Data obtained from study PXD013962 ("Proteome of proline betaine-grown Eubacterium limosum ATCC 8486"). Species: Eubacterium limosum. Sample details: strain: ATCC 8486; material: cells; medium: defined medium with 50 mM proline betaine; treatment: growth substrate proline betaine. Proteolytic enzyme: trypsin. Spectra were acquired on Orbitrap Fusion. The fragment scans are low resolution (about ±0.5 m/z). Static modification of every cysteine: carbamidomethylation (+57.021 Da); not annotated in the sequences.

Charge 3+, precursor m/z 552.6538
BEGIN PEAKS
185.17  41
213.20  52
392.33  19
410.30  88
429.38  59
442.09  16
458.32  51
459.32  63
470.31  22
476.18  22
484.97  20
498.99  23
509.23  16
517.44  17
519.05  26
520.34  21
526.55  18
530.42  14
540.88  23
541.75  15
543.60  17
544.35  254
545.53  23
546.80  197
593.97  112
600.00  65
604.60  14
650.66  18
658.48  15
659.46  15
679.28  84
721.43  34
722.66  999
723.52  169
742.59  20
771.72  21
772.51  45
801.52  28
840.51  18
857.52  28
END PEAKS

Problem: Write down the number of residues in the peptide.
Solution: Peptide length = 16 residues.

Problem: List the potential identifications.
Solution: {"IVSGLFAPGDKLPSVR": "99%"}

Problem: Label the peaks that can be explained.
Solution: a2 at 185.17, b2 at 213.20, y4 at 458.32, b5 at 470.31, y9^2+ at 484.97, y10^2+ at 520.34, prec-H2O^3+ at 546.80, y11^2+ at 593.97, b12^2+ at 600.00, y13^2+ at 679.28, y14^2+ at 722.66

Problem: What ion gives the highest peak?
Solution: m/z: 722.66 | Ion: y14^2+ | Description: the last 14 residues (SGLFAPGDKLPSVR), charge 2+